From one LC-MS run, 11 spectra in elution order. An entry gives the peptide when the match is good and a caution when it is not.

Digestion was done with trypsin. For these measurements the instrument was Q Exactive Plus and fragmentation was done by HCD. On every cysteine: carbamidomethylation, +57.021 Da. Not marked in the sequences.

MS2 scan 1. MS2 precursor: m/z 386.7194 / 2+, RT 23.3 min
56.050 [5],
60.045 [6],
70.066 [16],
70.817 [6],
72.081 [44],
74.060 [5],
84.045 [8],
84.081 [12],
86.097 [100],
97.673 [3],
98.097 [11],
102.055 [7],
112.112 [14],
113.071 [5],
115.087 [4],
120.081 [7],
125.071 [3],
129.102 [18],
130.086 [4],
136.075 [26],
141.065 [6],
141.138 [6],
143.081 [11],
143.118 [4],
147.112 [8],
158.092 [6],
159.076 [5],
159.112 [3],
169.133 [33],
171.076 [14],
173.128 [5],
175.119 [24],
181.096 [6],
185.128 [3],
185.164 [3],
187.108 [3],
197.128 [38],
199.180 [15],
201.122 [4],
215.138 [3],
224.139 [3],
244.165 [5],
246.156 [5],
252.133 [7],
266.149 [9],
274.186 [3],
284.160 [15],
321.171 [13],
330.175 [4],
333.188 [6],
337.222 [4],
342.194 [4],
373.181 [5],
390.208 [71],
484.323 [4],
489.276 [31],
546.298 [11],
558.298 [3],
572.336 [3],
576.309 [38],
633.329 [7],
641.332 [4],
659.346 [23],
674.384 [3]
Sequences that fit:
* [+26.0157]-LGSVGSAR, very low, 35%
Assignments: imm S (60.045), imm V (72.081), imm L/I (86.097), a1 (112.112), int. SA-H2O (141.065), y1-NH3 (158.092), int. SA (159.076), int. SV-CO (159.112), a2 (169.133), y1 (175.119), int. SV (187.108), b2 (197.128), y2 (246.156), b3-H2O (266.149), b3 (284.160), y3 (333.188), y4-NH3 (373.181), y4 (390.208), y5 (489.276), y6-H2O (558.298), y6 (576.309), y7 (633.329)

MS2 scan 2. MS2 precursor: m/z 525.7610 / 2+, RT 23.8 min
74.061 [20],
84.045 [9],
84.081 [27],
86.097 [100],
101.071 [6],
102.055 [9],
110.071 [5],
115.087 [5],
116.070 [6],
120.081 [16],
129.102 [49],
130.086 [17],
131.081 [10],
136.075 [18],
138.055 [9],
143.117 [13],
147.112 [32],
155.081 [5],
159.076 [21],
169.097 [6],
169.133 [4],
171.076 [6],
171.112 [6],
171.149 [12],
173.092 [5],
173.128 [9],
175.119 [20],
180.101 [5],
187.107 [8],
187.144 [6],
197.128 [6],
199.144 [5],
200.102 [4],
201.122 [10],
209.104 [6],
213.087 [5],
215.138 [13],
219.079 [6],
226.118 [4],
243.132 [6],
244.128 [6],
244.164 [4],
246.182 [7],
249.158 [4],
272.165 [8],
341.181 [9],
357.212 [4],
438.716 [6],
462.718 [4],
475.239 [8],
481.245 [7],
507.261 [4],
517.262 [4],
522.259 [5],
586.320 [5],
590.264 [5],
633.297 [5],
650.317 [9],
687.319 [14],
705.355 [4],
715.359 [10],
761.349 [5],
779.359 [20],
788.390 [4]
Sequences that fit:
* TGLQ[+0.9840]QM[+15.9949]EVK, high, 98%
Assignments: a1 (74.061), imm E-H2O (84.045), imm K-NH3 (84.081), imm L/I (86.097), imm Q (101.071), imm E (102.055), y1-H2O (129.102), y1-NH3 (130.086), a2 (131.081), y1 (147.112), b2 (159.076), a3 (244.164), y2 (246.182), y3-H2O (357.212), y8^2 (475.239), y4 (522.259), y5-CH4SO (586.320), y5-NH3 (633.297), y5 (650.317), y6-CH4SO (715.359), y6-H2O (761.349), y6 (779.359)

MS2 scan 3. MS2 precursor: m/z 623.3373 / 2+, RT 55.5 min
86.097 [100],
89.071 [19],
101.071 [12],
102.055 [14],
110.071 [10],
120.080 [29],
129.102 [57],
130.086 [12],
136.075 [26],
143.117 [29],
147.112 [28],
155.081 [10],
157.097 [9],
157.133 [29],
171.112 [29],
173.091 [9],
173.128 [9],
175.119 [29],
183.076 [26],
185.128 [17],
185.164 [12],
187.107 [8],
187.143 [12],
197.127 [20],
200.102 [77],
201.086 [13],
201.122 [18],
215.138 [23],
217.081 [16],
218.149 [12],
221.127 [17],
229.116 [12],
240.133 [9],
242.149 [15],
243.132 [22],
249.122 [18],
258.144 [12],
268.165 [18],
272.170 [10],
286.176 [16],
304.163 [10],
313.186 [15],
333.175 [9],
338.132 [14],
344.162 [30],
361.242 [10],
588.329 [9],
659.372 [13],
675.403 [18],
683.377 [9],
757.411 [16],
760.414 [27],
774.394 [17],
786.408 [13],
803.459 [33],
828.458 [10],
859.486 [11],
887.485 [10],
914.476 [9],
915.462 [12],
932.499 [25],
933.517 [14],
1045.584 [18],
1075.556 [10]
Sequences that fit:
* VASEVTAAALDAK, high, 99%
Assignments: imm L/I (86.097), imm E (102.055), y1-H2O (129.102), y1-NH3 (130.086), a2 (143.117), y1 (147.112), b2 (171.112), y2-NH3 (201.122), y2 (218.149), b3-H2O (240.133), b3 (258.144), y3 (333.175), y6 (588.329), y7 (659.372), y8 (760.414), y9 (859.486), y11 (1075.556)

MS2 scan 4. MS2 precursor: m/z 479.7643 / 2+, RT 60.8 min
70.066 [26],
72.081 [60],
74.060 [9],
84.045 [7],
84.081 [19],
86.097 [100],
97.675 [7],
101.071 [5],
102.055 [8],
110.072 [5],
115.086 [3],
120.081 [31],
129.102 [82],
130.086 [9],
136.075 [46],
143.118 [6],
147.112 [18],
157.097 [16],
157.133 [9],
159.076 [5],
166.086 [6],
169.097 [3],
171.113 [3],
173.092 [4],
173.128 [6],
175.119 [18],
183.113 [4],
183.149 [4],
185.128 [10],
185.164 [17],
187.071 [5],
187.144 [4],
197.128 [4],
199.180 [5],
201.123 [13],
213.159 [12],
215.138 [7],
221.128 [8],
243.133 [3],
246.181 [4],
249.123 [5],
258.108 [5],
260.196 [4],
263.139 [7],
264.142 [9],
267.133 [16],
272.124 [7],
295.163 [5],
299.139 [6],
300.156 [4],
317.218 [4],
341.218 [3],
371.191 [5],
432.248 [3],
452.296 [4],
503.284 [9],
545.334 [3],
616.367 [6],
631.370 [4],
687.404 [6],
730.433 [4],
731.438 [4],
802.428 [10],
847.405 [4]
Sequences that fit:
* GVDALAN[+0.9840]AVK, high, 99%
Assignments: imm V (72.081), imm K-NH3 (84.081), imm L/I (86.097), a2 (129.102), y1-NH3 (130.086), int. AV-CO (143.118), y1 (147.112), b2 (157.097), int. AL-CO (157.133), int. DA-CO (159.076), int. AV (171.113), int. AL (185.128), int. DA (187.071), y2 (246.181), int. AN[+0.9840]A (258.108), b3 (272.124), int. DAL (300.156), y3 (317.218), int. DALA (371.191), y4 (432.248), y5 (503.284), y6 (616.367), y7 (687.404), y8 (802.428)

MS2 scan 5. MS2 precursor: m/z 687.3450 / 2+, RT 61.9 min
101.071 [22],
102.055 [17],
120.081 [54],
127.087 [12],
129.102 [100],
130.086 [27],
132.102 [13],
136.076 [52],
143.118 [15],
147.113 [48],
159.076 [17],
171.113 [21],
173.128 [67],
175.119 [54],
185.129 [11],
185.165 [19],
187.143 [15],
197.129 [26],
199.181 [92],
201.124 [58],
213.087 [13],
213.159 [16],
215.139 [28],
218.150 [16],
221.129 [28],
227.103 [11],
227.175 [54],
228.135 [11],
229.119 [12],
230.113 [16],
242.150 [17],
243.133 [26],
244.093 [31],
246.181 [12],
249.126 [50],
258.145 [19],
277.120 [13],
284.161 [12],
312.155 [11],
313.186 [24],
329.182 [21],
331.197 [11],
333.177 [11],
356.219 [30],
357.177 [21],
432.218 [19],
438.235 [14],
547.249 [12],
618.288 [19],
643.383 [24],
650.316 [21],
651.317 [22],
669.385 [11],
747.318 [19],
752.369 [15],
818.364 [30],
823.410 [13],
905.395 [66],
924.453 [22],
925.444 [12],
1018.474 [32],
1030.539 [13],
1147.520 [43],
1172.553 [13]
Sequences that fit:
* LIELSAEADQQ[+0.9840]R, low, 55%
* LIELSAEADQ[+0.9840]QR, very low, 35%
Too few site-determining ions to place the modification firmly.
Assignments (first sequence): imm Q (101.071), imm E (102.055), y1 (175.119), a2 (199.181), b2 (227.175), b3 (356.219), y3 (432.218), y4 (547.249), y5 (618.288), y6 (747.318), y7 (818.364), y8 (905.395), b9-H2O (924.453), y9 (1018.474), y10 (1147.520)

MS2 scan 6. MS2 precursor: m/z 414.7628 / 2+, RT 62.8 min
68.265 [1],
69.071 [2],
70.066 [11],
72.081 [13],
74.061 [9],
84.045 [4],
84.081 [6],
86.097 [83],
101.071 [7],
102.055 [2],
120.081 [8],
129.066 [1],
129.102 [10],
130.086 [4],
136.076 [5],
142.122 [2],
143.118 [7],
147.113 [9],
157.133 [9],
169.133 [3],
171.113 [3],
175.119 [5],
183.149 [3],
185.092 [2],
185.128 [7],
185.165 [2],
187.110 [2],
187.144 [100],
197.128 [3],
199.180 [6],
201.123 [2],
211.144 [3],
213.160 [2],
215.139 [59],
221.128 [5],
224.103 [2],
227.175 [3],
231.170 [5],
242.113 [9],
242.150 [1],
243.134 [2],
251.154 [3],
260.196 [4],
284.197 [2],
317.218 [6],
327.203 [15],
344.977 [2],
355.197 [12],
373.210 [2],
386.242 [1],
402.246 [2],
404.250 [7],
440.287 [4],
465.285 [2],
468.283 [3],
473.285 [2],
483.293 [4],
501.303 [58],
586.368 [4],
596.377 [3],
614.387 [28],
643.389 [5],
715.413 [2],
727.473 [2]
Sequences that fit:
* TLLPLSGK, fairly high, 85%
Assignments: imm P (70.066), a1 (74.061), imm K-NH3 (84.081), imm L/I (86.097), y1-H2O (129.102), y1-NH3 (130.086), y1 (147.113), int. LP-CO (183.149), y2-NH3 (187.110), a2 (187.144), b2-H2O (197.128), int. LL-CO (199.180), int. LS (201.123), int. LP (211.144), b2 (215.139), int. LL (227.175), y5-H2O^2 (242.150), y5^2 (251.154), int. PLSG (355.197), y4-H2O (386.242), y4 (404.250), y5-H2O (483.293), y5 (501.303), y6-H2O (596.377), y6 (614.387), y7 (727.473)

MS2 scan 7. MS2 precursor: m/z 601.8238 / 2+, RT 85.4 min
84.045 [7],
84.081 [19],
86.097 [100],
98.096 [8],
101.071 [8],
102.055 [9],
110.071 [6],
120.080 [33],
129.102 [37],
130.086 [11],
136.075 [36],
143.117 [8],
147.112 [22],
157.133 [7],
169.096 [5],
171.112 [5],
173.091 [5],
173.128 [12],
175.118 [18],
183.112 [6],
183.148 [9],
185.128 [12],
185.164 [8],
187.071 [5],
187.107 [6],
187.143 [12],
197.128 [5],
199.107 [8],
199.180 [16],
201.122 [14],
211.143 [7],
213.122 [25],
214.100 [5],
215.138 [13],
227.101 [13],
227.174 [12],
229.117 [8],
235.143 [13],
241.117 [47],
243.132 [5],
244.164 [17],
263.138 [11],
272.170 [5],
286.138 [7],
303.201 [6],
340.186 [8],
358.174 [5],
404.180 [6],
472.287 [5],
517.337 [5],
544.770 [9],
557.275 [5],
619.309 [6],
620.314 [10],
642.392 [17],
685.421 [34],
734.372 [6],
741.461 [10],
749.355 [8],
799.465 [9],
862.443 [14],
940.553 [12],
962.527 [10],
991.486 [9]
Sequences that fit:
* LPELEALCTR at M+1, medium, 75%
Assignments: imm E-H2O (84.045), imm L/I (86.097), imm E (102.055), y1 (175.118), a2 (183.148), b2 (211.143), b3 (340.186), y9^2 (544.770), y5 (620.314), y6 (749.355), y7 (862.443), y8 (991.486)

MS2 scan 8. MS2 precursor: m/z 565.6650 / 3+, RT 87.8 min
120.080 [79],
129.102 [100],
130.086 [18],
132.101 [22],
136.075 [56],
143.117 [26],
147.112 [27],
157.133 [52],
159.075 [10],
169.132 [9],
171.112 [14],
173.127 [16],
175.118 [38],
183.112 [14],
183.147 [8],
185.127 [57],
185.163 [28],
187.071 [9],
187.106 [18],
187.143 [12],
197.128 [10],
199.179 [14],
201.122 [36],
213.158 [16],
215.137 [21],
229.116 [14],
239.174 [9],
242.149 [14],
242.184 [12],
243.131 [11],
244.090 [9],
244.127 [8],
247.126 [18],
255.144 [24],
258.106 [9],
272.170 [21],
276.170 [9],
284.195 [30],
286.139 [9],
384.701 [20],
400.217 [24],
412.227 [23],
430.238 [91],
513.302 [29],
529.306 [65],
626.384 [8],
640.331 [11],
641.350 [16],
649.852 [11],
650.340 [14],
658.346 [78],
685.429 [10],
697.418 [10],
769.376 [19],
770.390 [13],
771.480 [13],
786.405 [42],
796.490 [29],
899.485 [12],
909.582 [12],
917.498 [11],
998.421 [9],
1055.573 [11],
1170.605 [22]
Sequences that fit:
* IAVLKDGVLQQ[+0.9840]VGTPR, high, 99%
Assignments: int. AV-CO (143.117), a2 (157.133), int. GT (159.075), int. AV (171.112), y1 (175.118), b2 (185.127), int. VL-CO (185.163), int. Q[+0.9840]V-CO (201.122), int. VL (213.158), int. Q[+0.9840]V (229.116), int. LQ (242.149), int. LK (242.184), int. KD (244.127), y2-NH3 (255.144), int. QQ[+0.9840] (258.106), y2 (272.170), b3 (284.195), int. Q[+0.9840]VG (286.139), y7-H2O^2 (384.701), int. KDGV (400.217), y4-H2O (412.227), y4 (430.238), y5 (529.306), y6-H2O (640.331), y12^2 (649.852), y6 (658.346), b7 (697.418), y7-NH3 (769.376), y7 (786.405), b8 (796.490), y8 (899.485), y10 (1055.573), y11 (1170.605)

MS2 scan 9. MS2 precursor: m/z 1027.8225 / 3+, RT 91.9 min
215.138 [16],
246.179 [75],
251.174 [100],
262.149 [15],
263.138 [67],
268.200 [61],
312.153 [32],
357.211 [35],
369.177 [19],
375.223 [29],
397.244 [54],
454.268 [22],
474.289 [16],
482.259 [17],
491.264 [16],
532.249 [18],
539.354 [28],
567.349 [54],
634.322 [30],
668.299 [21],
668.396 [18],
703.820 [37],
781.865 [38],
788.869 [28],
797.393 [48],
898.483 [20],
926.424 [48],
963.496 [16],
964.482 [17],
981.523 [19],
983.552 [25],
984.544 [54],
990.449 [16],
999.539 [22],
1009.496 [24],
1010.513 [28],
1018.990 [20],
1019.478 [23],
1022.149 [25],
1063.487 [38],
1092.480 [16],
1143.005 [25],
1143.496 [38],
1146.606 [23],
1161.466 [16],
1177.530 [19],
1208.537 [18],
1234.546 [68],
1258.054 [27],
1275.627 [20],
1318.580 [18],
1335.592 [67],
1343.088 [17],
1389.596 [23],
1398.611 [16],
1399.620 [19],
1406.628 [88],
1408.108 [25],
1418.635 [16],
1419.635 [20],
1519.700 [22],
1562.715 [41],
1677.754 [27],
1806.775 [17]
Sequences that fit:
* [+26.0157]-IKEGLTETTFEEDGVATGNHEYCVEVK, fairly high, 90%
Assignments: int. LT (215.138), y2 (246.179), b2-NH3 (251.174), b2 (268.200), y3-H2O (357.211), y3 (375.223), b3 (397.244), b4 (454.268), y4 (474.289), b9-H2O^2 (491.264), y8^2 (532.249), a5 (539.354), b5 (567.349), y5 (634.322), y11^2 (668.299), b6 (668.396), y12^2 (703.820), y14^2 (781.865), b14^2 (788.869), y6 (797.393), b8 (898.483), y7 (926.424), b9-H2O (981.523), b9 (999.539), precursor-NH3^3 (1022.149), y8 (1063.487), y19^2 (1092.480), y20^2 (1143.005), b10 (1146.606), y9 (1177.530), y10 (1234.546), y22^2 (1258.054), b11 (1275.627), y11-NH3 (1318.580), y11 (1335.592), y24^2 (1343.088), y12-NH3 (1389.596), y25-H2O^2 (1398.611), y12 (1406.628), b25^2 (1418.635), b13 (1519.700), y14 (1562.715), y15 (1677.754), y16 (1806.775)

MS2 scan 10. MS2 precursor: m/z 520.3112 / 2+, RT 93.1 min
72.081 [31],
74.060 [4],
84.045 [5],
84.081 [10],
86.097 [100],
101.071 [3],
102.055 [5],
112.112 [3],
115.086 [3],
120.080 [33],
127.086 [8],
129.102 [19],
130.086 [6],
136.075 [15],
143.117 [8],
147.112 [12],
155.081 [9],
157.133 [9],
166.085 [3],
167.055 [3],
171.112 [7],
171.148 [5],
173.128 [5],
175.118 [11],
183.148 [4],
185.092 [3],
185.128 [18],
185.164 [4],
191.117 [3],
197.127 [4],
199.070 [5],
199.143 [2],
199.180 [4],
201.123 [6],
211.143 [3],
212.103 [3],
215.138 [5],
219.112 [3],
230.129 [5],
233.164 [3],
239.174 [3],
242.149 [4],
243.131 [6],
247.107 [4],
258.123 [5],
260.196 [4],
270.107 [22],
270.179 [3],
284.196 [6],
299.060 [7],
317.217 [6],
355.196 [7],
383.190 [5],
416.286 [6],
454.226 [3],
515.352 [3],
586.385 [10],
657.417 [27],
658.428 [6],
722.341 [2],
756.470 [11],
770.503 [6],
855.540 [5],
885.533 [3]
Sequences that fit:
* [+26.0157]-AGDIAAVVGLK, fairly high, 85%
Assignments: imm V (72.081), imm K-NH3 (84.081), imm L/I (86.097), a2 (127.086), y1-H2O (129.102), y1-NH3 (130.086), int. AV-CO (143.117), y1 (147.112), b2 (155.081), int. IA-CO (157.133), int. AV (171.112), int. VV-CO (171.148), int. IA (185.128), int. VV (199.143), int. AAV (242.149), y2 (260.196), b3 (270.107), int. AVV (270.179), y3 (317.217), a4 (355.196), b4 (383.190), y4 (416.286), b5 (454.226), y5 (515.352), y6 (586.385), y7 (657.417), y8 (770.503), y9 (885.533)

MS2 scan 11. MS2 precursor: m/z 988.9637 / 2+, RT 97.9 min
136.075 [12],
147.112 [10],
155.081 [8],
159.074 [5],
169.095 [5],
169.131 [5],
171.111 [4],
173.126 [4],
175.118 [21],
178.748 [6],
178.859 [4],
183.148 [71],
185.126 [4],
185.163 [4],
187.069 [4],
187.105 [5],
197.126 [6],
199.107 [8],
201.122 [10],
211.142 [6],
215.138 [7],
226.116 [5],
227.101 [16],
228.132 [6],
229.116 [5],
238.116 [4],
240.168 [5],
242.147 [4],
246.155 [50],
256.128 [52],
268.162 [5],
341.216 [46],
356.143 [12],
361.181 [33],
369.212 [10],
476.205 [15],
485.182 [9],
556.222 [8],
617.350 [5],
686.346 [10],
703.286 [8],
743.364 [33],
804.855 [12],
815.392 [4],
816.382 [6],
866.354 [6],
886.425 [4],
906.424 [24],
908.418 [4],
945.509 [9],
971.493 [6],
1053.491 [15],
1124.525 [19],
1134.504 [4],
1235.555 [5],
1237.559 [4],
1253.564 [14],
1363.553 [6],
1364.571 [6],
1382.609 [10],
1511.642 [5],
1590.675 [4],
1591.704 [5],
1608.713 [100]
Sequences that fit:
* TGPIPEEEAFYGPLN[+0.9840]N[+0.9840]AR, high, 99%
Assignments: imm Y (136.075), int. GP (155.081), b2 (159.074), y1 (175.118), int. PI-CO (183.148), int. N[+0.9840]A (187.069), int. PE-CO (199.107), int. LN[+0.9840]-CO (201.122), int. PI (211.142), int. PE (227.101), a3 (228.132), int. LN[+0.9840] (229.116), b3-H2O (238.116), y2 (246.155), b3 (256.128), int. GPI (268.162), a4 (341.216), int. PEE (356.143), y3 (361.181), b4 (369.212), y4 (476.205), int. PEEE (485.182), int. PEEEA (556.222), y6 (686.346), int. PEEEAF (703.286), y7 (743.364), y14^2 (804.855), y8 (906.424), y9 (1053.491), y10 (1124.525), y11-H2O (1235.555), y11 (1253.564), y12 (1382.609), y13 (1511.642), y14-H2O (1590.675), y14-NH3 (1591.704), y14 (1608.713)